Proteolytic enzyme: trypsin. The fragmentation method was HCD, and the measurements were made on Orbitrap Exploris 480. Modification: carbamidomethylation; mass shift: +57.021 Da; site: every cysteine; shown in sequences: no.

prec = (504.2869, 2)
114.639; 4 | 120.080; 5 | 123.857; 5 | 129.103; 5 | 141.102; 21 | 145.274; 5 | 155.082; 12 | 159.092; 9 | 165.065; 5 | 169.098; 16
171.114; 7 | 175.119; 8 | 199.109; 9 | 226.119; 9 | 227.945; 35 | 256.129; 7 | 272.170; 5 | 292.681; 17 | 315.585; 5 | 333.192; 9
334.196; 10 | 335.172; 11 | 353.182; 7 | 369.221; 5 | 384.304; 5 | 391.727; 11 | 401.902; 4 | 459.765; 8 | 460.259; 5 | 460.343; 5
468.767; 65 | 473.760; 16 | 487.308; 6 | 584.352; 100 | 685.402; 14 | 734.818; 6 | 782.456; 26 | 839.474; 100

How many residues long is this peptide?
Its length is 11 residues.

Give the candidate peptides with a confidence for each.
1. APGPTPGLAAR (confident, 99%)

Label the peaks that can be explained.
mz,ion
839.474,y9
584.352,y6
468.767,y10(2+)
782.456,y8
141.102,a2
292.681,y6(2+)
169.098,b2
685.402,y7
155.082,internal-PG
391.727,y8(2+)
334.196,y7-H2O(2+)
226.119,b3
199.109,internal-PT
459.765,y10-H2O(2+)
175.119,y1
256.129,internal-GPT
353.182,internal-PGPT
171.114,internal-GL
460.259,y10-NH3(2+)

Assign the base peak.
Peak m/z 839.474 -> y9: the last 9 residues (GPTPGLAAR), charge 1+.

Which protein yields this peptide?
UDP-N-acetylhexosamine pyrophosphorylase-like protein 1 (Uap1l1, A0AAX6PCX3, Heterocephalus glaber), residues 80 to 90.

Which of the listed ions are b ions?
b2 and b3.

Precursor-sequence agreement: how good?
Taking 504.2853 as the calculated m/z, the error equals +3.2 ppm.